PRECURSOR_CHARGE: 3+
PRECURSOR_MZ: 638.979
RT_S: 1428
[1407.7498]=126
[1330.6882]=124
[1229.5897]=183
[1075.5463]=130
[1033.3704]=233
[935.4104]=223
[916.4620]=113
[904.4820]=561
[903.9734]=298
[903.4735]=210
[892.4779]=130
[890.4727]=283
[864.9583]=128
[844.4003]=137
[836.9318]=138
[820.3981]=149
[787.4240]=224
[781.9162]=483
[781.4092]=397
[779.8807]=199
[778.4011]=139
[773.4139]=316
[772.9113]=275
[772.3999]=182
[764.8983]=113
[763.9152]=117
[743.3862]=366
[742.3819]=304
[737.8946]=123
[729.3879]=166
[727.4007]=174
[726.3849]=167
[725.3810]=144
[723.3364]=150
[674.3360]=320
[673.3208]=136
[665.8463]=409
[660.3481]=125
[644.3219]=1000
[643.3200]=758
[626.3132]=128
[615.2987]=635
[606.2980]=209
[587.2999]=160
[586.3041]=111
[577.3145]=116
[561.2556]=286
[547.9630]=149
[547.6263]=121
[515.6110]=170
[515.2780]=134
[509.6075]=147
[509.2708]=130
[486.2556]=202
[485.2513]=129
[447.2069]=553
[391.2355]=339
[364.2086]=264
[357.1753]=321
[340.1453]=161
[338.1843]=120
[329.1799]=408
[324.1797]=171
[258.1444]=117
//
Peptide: AGDIITDPDTEILNPGHH 0.90
Intensity explained: 24%; Protein match: DNA-directed RNA polymerase subunit alpha (rpoA, Q1D748); Location: 119-136; Measured neutral mass: 1913.915 Da; Cleavage: one end was not made by the enzyme
Fragment matches:
447.21  y4
561.26  y5 +N
674.34  y6 +L
787.42  y7 +I
916.46  y8 +E
1229.59  y11 +PDT
615.30  y11^2+
723.34  y13^2+ +TD
779.88  y14^2+ +I
357.18  b4
606.30  y11-H2O^2+
329.18  a4

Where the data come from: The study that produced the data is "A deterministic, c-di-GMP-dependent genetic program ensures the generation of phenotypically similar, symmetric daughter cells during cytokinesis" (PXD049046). This sample is of Myxococcus xanthus origin. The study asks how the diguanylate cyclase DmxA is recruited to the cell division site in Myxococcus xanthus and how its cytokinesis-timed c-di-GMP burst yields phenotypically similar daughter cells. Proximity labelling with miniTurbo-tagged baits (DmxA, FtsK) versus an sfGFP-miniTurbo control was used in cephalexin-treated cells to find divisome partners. Recorded for this sample: material: cells; treatment: biotin 100 µM and cephalexin 35 µg/ml; time: 4 h; medium: 1% CTT liquid medium; extract: streptavidin enrichment of biotinylated proteins, on-bead tryptic digest. Protease used: trypsin. MS/MS on Orbitrap Exploris 480, fragmentation by HCD.